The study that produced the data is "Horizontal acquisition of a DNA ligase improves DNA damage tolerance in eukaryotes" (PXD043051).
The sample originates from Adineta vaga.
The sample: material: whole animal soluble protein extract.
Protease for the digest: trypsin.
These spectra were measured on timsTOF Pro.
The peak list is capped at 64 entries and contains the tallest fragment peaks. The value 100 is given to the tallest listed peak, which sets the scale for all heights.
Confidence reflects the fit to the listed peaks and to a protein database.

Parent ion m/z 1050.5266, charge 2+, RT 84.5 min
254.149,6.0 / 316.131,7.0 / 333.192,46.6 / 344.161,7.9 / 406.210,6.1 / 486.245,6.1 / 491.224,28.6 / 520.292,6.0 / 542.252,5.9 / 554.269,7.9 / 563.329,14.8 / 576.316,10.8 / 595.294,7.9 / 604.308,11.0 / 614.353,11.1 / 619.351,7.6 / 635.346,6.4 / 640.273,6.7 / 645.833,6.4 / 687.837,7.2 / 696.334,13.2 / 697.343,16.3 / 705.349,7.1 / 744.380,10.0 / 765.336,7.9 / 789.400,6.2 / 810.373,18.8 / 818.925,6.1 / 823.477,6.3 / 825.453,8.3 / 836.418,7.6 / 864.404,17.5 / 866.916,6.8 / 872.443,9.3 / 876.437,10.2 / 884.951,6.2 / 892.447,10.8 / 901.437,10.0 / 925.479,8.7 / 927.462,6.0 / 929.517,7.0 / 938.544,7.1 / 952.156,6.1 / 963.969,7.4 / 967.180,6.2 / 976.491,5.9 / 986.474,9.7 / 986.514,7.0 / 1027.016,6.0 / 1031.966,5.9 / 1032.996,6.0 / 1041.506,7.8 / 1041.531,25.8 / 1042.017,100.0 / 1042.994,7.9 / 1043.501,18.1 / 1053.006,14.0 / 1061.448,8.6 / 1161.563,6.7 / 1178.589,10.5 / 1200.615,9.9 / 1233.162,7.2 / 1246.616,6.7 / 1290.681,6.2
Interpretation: QTAESVREYLINTFDWK (very likely)
Elemental formula: C95H142N24O30 | Calculated mass: 2099.0324 Da | Precursor error: +3.0 ppm | Intensity explained: 34% | Residues the ladder does not order: T2-E8, Y9-I11, F14-D15, W16-K17
Peak identities:
254.149,6.0 <n/a> / 316.131,7.0 <n/a> / 333.192,46.6 <y2+> / 344.161,7.9 <n/a> / 406.210,6.1 <n/a> / 486.245,6.1 <n/a> / 491.224,28.6 <n/a> / 520.292,6.0 <n/a> / 542.252,5.9 <n/a> / 554.269,7.9 <n/a> / 563.329,14.8 <n/a> / 576.316,10.8 <n/a> / 595.294,7.9 <y4+> / 604.308,11.0 <n/a> / 614.353,11.1 <n/a> / 619.351,7.6 <n/a> / 635.346,6.4 <n/a> / 640.273,6.7 <n/a> / 645.833,6.4 <b11++> / 687.837,7.2 <n/a> / 696.334,13.2 <y5+> / 697.343,16.3 <n/a> / 705.349,7.1 <n/a> / 744.380,10.0 <b13-H2O++> / 765.336,7.9 <n/a> / 789.400,6.2 <n/a> / 810.373,18.8 <y6+> / 818.925,6.1 <n/a> / 823.477,6.3 <n/a> / 825.453,8.3 <n/a> / 836.418,7.6 <n/a> / 864.404,17.5 <n/a> / 866.916,6.8 <n/a> / 872.443,9.3 <n/a> / 876.437,10.2 <n/a> / 884.951,6.2 <n/a> / 892.447,10.8 <n/a> / 901.437,10.0 <b8+> / 925.479,8.7 <n/a> / 927.462,6.0 <y15-NH3++> / 929.517,7.0 <n/a> / 938.544,7.1 <n/a> / 952.156,6.1 <n/a> / 963.969,7.4 <n/a> / 967.180,6.2 <n/a> / 976.491,5.9 <n/a> / 986.474,9.7 <n/a> / 986.514,7.0 <y16++> / 1027.016,6.0 <n/a> / 1031.966,5.9 <n/a> / 1032.996,6.0 <n/a> / 1041.506,7.8 <p-H2O++> / 1041.531,25.8 <n/a> / 1042.017,100.0 <p-NH3++> / 1042.994,7.9 <n/a> / 1043.501,18.1 <n/a> / 1053.006,14.0 <n/a> / 1061.448,8.6 <n/a> / 1161.563,6.7 <n/a> / 1178.589,10.5 <n/a> / 1200.615,9.9 <n/a> / 1233.162,7.2 <n/a> / 1246.616,6.7 <n/a> / 1290.681,6.2 <b11+>
Probable co-eluting peptide: ASGQFIC(+57.02)VLDDDDVFLQR, 2+, precursor 1049.50. Ions: b5+ 491.224, y4+ 563.329, b6+ 604.308, y7+ 892.447, b9+ 976.491